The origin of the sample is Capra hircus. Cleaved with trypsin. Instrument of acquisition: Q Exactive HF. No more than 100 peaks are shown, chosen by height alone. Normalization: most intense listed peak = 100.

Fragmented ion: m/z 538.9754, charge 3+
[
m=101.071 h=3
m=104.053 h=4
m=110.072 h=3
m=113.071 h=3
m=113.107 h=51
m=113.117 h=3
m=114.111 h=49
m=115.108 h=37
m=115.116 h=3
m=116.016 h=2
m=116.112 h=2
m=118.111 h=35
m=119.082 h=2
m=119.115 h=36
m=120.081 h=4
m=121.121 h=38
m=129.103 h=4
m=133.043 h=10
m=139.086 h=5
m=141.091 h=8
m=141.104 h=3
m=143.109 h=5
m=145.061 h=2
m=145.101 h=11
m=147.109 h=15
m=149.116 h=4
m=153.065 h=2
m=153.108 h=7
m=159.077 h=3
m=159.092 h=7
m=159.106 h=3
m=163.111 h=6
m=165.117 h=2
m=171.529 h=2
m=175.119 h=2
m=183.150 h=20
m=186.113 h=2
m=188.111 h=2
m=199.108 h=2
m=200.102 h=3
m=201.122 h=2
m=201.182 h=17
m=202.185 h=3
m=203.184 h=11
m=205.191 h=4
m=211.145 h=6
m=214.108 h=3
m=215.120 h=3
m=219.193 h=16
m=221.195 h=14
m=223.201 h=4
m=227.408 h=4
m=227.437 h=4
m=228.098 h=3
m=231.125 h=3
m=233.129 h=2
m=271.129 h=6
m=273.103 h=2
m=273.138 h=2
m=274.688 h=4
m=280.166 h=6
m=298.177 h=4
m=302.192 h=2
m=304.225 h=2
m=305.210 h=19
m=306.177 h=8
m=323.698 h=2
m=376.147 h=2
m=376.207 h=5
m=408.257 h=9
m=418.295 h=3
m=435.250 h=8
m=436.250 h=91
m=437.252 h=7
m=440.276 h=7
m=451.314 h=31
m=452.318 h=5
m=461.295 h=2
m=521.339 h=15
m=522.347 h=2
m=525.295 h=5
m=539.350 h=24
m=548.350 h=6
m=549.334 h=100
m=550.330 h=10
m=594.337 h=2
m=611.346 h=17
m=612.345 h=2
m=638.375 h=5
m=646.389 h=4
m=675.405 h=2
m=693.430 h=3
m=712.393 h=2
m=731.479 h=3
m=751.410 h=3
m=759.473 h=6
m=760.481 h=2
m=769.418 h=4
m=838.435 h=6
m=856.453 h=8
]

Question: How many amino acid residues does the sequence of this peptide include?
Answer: The peptide is 9 residues long.

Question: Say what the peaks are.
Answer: 104.053 -> imm M, 113.107 -> reporter, 113.117 -> reporter, 114.111 -> reporter, 115.108 -> reporter, 115.116 -> reporter, 116.112 -> reporter, 118.111 -> reporter, 119.115 -> reporter, 121.121 -> reporter, 133.043 -> imm C(cam), 145.061 -> internal-SG, 159.077 -> internal-GT, 183.150 -> internal-LP-28, 201.122 -> internal-IS, 211.145 -> internal-LP, 280.166 -> internal-PIS-18, 298.177 -> internal-PIS, 305.210 -> intact tag, 306.177 -> y2^2, 376.207 -> y4-18^2, 408.257 -> a1, 436.250 -> b1, 437.252 -> b1+i, 451.314 -> y1, 452.318 -> y1+i, 521.339 -> a2, 522.347 -> a2+i, 549.334 -> b2, 611.346 -> y2, 612.345 -> y2+i, 646.389 -> b3, 712.393 -> y3, 731.479 -> a4, 751.410 -> y4-18, 759.473 -> b4, 760.481 -> b4+i, 769.418 -> y4, 838.435 -> y5-18, 856.453 -> y5

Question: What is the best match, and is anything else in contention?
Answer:
#1 (itraq8)-MLPISGTC(cam)K(itraq8)	99%

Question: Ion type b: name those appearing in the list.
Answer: b1, b2, b3 and b4.

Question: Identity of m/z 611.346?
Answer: You are looking at y2 at m/z 611.346, which corresponds to the last 2 residues (CK), charge 1+.

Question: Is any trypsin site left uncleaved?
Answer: None present.